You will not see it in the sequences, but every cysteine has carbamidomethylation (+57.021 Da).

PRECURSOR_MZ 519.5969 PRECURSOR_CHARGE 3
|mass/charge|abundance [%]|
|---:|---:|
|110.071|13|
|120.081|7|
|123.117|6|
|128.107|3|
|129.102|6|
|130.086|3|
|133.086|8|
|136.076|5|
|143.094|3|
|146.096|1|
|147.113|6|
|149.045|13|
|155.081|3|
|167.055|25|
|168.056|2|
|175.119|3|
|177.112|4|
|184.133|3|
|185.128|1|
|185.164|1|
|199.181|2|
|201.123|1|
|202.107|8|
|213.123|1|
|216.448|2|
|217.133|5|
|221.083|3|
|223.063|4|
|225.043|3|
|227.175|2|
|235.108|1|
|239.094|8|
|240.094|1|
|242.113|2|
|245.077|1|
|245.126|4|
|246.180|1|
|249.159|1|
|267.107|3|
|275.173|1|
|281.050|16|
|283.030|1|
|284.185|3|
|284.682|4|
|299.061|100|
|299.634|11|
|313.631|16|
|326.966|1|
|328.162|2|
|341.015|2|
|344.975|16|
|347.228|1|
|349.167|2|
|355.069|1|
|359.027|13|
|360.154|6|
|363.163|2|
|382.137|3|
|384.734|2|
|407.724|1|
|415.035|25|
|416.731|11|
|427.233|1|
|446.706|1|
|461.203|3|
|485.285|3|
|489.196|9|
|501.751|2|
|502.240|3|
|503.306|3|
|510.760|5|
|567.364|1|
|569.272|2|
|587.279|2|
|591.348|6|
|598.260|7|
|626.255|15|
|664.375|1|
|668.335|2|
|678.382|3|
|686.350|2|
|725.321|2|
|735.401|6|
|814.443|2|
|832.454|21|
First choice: (+26)-FADEHVPGSPFTVK
Est. probability: 0.85
Modified residues: an acetaldehyde adduct on the N-terminus | Error: +1.1 ppm | Organism: Mus musculus | Precursor neutral mass: 1555.769 Da | Order not shown by the fragments: F1-A2, P10-F11
Ion assignments: 147.113 [y_1], 246.180 [y_2], 347.228 [y_3], 591.348 [y_5], 678.382 [y_6], 735.401 [y_7], 832.454 [y_8], 416.731 [y_8++], 245.126 [b_2], 360.154 [b_3], 489.196 [b_4], 626.255 [b_5], 313.631 [b_5++], 725.321 [b_6], 363.163 [b_6++], 129.102 [y_1-H2O], 130.086 [y_1-NH3], 814.443 [y_8-H2O], 407.724 [y_8-H2O++], 146.096 [a_1], 217.133 [a_2], 461.203 [a_4], 598.260 [a_5], 242.113 [int PGS], 382.137 [int DEH], 587.279 [int PGSPFT], 110.071 [immonium H], 120.081 [immonium F]

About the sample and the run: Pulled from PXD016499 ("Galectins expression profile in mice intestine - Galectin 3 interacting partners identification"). Species: Mus musculus. Sample details: strain: C57BL/6; material: jejunum enterocytes. Digestion enzyme: trypsin. Fragmentation method: HCD.